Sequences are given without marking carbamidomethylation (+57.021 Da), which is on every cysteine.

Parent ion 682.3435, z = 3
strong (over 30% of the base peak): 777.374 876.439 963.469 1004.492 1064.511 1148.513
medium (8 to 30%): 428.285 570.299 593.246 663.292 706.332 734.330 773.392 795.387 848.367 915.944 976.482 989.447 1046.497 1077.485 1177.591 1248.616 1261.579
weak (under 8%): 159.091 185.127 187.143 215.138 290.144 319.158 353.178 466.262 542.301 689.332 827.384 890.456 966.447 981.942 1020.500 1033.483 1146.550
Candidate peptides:
#1 ITLAFTHIAASANASQEN(deam)GK | very likely, 85%
Modifications: deamidation on N18
Molecular formula: C88H141N25O31
Calculated monoisotopic mass: 2044.0225 Da
Error: -6.8 ppm
Bond coverage: 8 of 19
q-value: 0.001
From protein: Uncharacterized protein (PPAR00522_LOCUS7803, A0A7S0UTY2)
Position in protein: 53-72
Order not fixed by the main ion series: I1-T2, L3-H7, A10-A12, S15-E17, N18-K20
Peak assignments:
a2: 187.143
b2: 215.138
y3: 319.158
y6: 663.292
y7: 734.330
y8: 848.367
y18²⁺: 915.944
y11: 1077.485
y12: 1148.513
y13: 1261.579

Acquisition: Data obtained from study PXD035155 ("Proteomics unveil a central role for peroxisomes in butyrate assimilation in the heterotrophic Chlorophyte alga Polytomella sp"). Derived from Polytomella sp. SAG 198.80. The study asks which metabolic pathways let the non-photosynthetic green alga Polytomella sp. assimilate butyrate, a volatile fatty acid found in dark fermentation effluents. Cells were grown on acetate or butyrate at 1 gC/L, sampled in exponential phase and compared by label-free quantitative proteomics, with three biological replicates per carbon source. Conditions of this sample: strain: SAG 198.80; material: cells; medium: HAP medium with acetate (1 gC/L); time: exponential growth phase. The enzyme used for digestion was trypsin. MS used: Q Exactive HF.